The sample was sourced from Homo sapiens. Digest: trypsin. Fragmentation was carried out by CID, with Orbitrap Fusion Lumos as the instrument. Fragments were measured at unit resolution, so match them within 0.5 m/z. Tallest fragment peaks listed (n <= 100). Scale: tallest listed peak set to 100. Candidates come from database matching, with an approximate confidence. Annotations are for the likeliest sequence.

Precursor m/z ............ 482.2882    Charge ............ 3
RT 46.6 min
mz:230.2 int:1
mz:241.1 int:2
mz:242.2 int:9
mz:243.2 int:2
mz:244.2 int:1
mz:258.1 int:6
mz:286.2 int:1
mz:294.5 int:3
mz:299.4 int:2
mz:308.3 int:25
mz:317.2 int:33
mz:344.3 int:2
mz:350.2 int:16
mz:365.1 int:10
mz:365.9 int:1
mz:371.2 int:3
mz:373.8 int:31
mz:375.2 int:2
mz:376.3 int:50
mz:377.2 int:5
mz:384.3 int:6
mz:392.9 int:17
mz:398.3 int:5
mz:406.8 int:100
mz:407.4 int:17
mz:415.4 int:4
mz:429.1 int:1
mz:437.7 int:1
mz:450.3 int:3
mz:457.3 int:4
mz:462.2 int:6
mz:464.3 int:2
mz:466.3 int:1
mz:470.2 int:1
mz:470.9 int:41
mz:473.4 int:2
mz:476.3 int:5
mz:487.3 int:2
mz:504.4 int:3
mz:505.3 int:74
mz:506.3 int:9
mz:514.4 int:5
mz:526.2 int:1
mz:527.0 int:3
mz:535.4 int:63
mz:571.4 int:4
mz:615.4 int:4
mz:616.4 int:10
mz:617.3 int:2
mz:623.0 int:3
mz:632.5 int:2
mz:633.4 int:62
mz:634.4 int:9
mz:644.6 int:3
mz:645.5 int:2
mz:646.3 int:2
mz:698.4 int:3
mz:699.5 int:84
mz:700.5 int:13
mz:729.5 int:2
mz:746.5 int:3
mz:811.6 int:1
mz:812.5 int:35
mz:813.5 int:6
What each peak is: {"376.3": "y1 +K[+229.1629]", "505.3": "y2 +E", "633.4": "y3 +Q", "317.2": "y3++", "746.5": "y4 +I", "373.8": "y4++", "457.3": "b2 +[+229.1629]-NI", "514.4": "b3 +G", "571.4": "b4 +G", "699.5": "b5 +Q", "350.2": "b5++", "812.5": "b6 +I", "406.8": "b6++", "470.9": "b7++ +Q", "535.4": "b8++ +E", "487.3": "y2-H2O", "615.4": "y3-H2O", "616.4": "y3-NH3", "365.1": "y4-H2O++ or y4-NH3++", "377.2": "y1 isotope", "506.3": "y2 isotope", "617.3": "y3-NH3 isotope", "634.4": "y3 isotope", "700.5": "b5 isotope", "813.5": "b6 isotope"}
Candidate: [+229.1629]-NIGGQIQEK[+229.1629] [99%]
Modified residues: a TMT 6/10/11-plex tag on the N-terminus and a TMT 6/10/11-plex tag on K9 | Elemental formula: C57[13C]8H111N15[15N]2O19 | Monoisotopic mass: 1443.8451 Da | Intensity explained: 81% | Backbone bonds with an ion: 7 of 8 | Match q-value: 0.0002 | Protein: Protein unc-45 homolog A (UNC45A, Q9H3U1) | Position in protein: 134-142 | Organism: Homo sapiens | Precursor neutral mass: 1443.843 Da | Order taken from the database: N1-I2